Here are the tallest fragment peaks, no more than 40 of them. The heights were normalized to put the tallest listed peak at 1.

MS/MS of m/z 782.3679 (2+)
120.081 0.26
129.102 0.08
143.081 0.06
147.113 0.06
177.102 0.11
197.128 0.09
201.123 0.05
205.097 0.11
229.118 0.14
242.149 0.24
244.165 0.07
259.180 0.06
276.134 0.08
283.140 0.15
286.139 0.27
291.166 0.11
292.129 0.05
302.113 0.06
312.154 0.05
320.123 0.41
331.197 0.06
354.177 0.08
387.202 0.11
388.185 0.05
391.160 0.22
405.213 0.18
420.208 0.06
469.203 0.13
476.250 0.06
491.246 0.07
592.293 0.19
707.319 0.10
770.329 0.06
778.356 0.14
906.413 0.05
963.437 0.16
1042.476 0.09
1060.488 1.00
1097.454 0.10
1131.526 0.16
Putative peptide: LDGFAPGQADTAEGSK
Certainty: 99%
Molecular formula: C66H102N18O26 | Theoretical neutral mass: 1562.7213 Da | Mass error: -0.0 ppm | Backbone bonds with an ion: 13 of 15 | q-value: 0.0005 | Neutral mass: 1562.721 Da
Fragment ions:
* 147.113 = y1+
* 291.166 = y3+
* 420.208 = y4+
* 491.246 = y5+
* 592.293 = y6+
* 707.319 = y7+
* 778.356 = y8+
* 906.413 = y9+
* 963.437 = y10+
* 1060.488 = y11+
* 1131.526 = y12+
* 229.118 = b2+
* 286.139 = b3+
* 129.102 = y1-H2O+
* 1042.476 = y11-H2O+
* 201.123 = a2+
* 177.102 = int. GF-CO
* 205.097 = int. GF
* 276.134 = int. GFA
* 283.140 = int. PGQ
* 320.123 = int. DGF
* 354.177 = int. APGQ
* 391.160 = int. DGFA
* 469.203 = int. PGQAD
* 120.081 = imm. F

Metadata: Organisms in this study: Spodoptera frugiperda and Trichoplusia ni. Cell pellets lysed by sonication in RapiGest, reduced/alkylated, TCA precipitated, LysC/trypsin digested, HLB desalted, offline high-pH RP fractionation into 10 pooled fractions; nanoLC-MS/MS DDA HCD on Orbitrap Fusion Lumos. The sample: strain: Sf21; material: cells; extract: tryptic peptides, high pH reversed-phase prefractionated; method: MaxQuant Andromeda peak list, HCD FTMS. The enzyme used for digestion was trypsin. Charge deconvolution was applied to those fragments whose charge was readable.